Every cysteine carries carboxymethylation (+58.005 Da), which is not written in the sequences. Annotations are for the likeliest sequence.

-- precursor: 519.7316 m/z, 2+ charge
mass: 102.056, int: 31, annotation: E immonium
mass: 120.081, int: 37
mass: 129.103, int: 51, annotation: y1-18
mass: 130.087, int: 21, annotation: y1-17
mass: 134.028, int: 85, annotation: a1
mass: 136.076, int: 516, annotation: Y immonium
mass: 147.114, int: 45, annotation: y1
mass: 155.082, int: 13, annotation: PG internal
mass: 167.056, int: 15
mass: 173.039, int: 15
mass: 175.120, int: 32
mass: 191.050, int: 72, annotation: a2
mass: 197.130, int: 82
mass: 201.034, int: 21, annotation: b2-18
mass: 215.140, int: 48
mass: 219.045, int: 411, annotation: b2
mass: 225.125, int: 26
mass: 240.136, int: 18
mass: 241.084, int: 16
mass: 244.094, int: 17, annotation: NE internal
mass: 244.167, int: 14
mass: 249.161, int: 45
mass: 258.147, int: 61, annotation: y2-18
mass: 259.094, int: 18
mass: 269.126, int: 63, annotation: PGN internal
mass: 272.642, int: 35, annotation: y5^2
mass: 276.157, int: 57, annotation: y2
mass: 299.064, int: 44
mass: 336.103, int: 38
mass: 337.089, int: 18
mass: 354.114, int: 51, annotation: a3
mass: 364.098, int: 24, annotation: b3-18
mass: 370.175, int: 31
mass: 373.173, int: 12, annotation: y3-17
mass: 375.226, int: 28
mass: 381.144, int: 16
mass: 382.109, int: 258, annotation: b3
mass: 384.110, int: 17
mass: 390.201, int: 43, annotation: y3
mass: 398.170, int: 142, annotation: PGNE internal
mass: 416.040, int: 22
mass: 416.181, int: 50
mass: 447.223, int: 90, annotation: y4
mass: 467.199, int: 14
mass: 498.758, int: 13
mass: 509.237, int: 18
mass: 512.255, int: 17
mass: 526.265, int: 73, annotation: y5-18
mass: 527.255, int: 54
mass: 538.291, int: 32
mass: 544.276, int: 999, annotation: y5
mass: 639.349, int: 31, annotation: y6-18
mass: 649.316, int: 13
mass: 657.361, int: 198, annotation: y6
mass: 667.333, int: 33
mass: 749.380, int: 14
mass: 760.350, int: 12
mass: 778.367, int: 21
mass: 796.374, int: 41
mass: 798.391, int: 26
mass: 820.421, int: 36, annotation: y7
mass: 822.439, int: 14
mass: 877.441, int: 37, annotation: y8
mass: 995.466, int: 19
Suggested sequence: CGYLPGNEK
Posterior probability: 0.99
PTMs: only the fixed ones | Molecular formula: C44H67N11O16S | Monoisotopic mass: 1037.4488 Da | Share of listed intensity explained: 78% | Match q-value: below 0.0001 | Organism: Mus musculus | Residues whose order the peaks leave open: none

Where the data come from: Sample species: Mus musculus. Recorded for this sample: material: CD4+ T cells. Protein digestion was performed with trypsin. These spectra were measured on Orbitrap Fusion.